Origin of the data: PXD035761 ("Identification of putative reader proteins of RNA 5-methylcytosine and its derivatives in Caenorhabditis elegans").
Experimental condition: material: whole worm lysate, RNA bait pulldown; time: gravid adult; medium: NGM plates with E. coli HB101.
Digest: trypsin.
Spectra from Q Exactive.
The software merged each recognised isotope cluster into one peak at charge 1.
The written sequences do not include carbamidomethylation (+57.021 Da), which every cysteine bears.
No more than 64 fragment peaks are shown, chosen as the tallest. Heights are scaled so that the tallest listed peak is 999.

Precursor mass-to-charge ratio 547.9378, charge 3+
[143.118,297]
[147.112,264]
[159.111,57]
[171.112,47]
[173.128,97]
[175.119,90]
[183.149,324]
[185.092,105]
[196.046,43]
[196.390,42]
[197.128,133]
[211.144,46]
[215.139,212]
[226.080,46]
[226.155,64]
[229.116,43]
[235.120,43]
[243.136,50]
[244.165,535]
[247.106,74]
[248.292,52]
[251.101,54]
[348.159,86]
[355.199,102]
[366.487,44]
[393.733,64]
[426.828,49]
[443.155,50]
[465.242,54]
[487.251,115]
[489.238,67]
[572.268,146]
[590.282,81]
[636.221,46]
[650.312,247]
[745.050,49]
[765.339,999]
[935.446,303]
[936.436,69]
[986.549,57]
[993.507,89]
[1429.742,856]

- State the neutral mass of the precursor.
  1640.792 Da, the result of (m/z minus 1.00728) times 3.

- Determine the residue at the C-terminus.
  K, lysine.

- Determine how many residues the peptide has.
  The peptide has 14 residues.

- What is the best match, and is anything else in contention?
  EIYTTVGIDYNEPK (very strong)

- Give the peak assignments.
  {"y(6)": 765.339, "y(2)": 244.165, "y(8)": 935.446, "internal GI-28": 143.118, "y(1)": 147.112, "y(5)": 650.312, "a(2)": 215.139, "y(4)": 487.251, "y(3)-18": 355.199, "b(5)-18": 590.282, "b(4)-18": 489.238, "y(2)-18": 226.155, "b(2)": 243.136, "internal GI": 171.112, "internal ID": 229.116, "y(4)-18(2+)": 235.120}

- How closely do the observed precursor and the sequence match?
  Compared with the calculated m/z (547.9384), the error amounts to -1.1 ppm.

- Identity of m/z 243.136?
  m/z 243.136 is identified as b(2), representing the first 2 residues (EI), charge 1+.

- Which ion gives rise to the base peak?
  m/z 765.339, ion y(6), the last 6 residues (DYNEPK), charge 1+.